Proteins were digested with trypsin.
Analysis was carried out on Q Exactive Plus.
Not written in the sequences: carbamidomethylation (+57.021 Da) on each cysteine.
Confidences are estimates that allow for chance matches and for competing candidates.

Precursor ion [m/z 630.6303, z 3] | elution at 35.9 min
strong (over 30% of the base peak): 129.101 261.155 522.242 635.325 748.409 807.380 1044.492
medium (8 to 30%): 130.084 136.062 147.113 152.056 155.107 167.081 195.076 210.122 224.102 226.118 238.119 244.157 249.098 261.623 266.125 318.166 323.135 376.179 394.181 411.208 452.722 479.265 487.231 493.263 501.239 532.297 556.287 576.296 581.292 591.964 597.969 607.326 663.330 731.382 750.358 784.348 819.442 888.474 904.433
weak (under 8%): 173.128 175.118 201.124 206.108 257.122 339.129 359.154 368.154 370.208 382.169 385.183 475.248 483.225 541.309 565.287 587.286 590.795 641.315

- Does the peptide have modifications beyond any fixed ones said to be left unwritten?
  Yes. To report: phosphorylation on S8.

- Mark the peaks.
  147.113 (y1+ +K) | 261.155 (y2+ +N) | 376.179 (y3+ +D) | 475.248 (y4+ +V) | 576.296 (y5+ +T) | 663.330 (y6+ +S) | 750.358 (y7+ +S) | 807.380 (y8+ +G) | 904.433 (y9+ +P) | 452.722 (y9++) | 266.125 (b2+ +HQ) | 394.181 (b3+ +Q) | 522.242 (b4+ +Q) | 261.623 (b4++) | 635.325 (b5+ +L) | 318.166 (b5++) | 748.409 (b6+ +L) | 819.442 (b7+ +A) | 129.101 (y1-H2O+) | 130.084 (y1-NH3+) | 359.154 (y3-NH3+) | 487.231 (y10-H3PO4++) | 1044.492 (y11-H3PO4+) | 249.098 (b2-NH3+) | 731.382 (b6-NH3+) | 888.474 (b8-H3PO4+) | 493.263 (b9-H3PO4++) | 565.287 (b11-H3PO4++) | 607.326 (a5+) | 597.969 (parent-H3PO4+++) | 173.128 (internal TV-CO) | 201.124 (internal TV) | 257.122 (internal QQ) | 370.208 (internal QQL) | 385.183 (internal QQQ)

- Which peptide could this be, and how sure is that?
  HQQQLLAS[+79.9663]PGSSTVDNK (confident, 99%)

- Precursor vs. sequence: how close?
  The calculated m/z is 630.6299, so the error is +0.6 ppm.

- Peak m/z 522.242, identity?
  At m/z 522.242: b4+, corresponding to the first 4 residues (HQQQ), charge 1+.

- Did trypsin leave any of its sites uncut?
  None present.

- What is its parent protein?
  Exportin-4 (XPO4, Q9C0E2), residues 514 to 530.